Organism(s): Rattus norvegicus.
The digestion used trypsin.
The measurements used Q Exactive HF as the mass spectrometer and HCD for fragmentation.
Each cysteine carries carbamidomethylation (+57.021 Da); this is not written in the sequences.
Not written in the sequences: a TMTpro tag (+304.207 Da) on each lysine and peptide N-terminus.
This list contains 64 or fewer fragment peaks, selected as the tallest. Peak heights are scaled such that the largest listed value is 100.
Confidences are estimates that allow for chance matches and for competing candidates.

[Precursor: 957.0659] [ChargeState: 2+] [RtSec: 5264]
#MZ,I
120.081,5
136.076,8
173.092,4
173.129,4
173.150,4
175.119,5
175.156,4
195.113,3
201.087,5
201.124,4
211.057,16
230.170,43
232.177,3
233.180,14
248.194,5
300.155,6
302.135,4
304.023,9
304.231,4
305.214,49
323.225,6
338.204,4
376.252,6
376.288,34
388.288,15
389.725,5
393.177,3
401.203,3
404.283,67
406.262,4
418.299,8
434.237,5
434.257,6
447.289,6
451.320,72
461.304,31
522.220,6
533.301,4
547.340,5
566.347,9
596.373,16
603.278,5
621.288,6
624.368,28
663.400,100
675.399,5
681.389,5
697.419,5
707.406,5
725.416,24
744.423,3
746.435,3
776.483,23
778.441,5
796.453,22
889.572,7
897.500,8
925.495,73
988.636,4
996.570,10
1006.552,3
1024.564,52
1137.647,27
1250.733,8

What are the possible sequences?
VGYTAEVLLPDK - 99%

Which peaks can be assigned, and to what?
{"451.320": "y1", "566.347": "y2", "663.400": "y3", "776.483": "y4", "889.572": "y5", "988.636": "y6", "404.283": "b1", "461.304": "b2", "624.368": "b3", "725.416": "b4", "796.453": "b5", "925.495": "b6", "1024.564": "b7", "1137.647": "b8", "1250.733": "b9", "707.406": "b4-H2O", "778.441": "b5-H2O", "1006.552": "b7-H2O", "376.288": "a1", "596.373": "a3", "697.419": "a4", "897.500": "a6", "996.570": "a7", "173.092": "internal TA", "201.087": "internal AE", "300.155": "internal AEV", "302.135": "internal TAE", "393.177": "internal GYTA", "401.203": "internal TAEV", "136.076": "imm. Y", "305.214": "cleaved tag"}

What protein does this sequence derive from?
Similar to SEC14 (S. cerevisiae)-like 2 (Predicted), isoform CRA_a (RGD1565810_predicted, A6IKE3), residues 323 to 334; it is shared, with other genes numbering 1.

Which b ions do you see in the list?
b1, b2, b3, b4, b5, b6, b7, b8 and b9.

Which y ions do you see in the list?
y1, y2, y3, y4, y5 and y6.

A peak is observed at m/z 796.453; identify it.
The m/z 796.453 peak is b5, meaning the first 5 residues (VGYTA), charge 1+.